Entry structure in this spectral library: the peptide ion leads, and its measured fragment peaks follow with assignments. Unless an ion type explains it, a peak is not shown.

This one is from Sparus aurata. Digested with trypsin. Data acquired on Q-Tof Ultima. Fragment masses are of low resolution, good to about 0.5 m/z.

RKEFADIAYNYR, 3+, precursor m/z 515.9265
175.13,12% [y1];250.14,12% [b6+++];267.17,11% [b2-H2O];285.22,8% [b2];321.18,23% [y2-NH3];
338.21,15% [y2];386.28,8% [a3];396.26,5% [b3-H2O];414.27,16% [b3];435.23,21% [y3-NH3];
452.25,32% [y3];533.35,16% [a4];561.35,11% [b4];598.31,10% [y4-NH3];604.39,39% [a5 or b10++];
615.33,78% [y4];632.39,26% [b5];669.34,6% [y5-NH3];686.37,100% [y5];729.41,11% [b6-H2O];
730.40,19% [b6-NH3];747.43,100% [b6];782.42,7% [y6-NH3];799.46,20% [y6];914.49,12% [y7]
Confidence: 99%

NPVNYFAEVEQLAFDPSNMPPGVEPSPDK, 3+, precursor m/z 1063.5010
294.17,4% [b3-NH3];311.19,10% [b3];359.22,14% [y3];408.21,4% [b4-NH3];425.24,9% [b4];
446.25,5% [y4];525.31,6% [y5-H2O];543.32,31% [y5];571.29,7% [b5-NH3];588.32,10% [b5];
654.36,14% [y6-H2O];672.37,12% [y6];707.39,3% [a6];718.38,5% [b6-NH3];735.40,9% [b6];
771.44,4% [y7];789.41,7% [b7-NH3];806.43,7% [b7];828.47,8% [y8];925.52,23% [y9];
935.49,31% [b8];1004.56,8% [y10-H2O or y19-H2O++];1017.55,6% [b9-NH3];1022.58,100% [y10];1034.57,23% [b9];
1153.65,9% [y11];1163.62,16% [b10];1267.68,3% [y12];1291.69,11% [b11];1354.70,3% [y13];
1404.75,7% [b12];1433.78,4% [y14-H2O];1451.79,27% [y14];1566.88,4% [y15];1713.92,3% [y16]
Confidence: 99%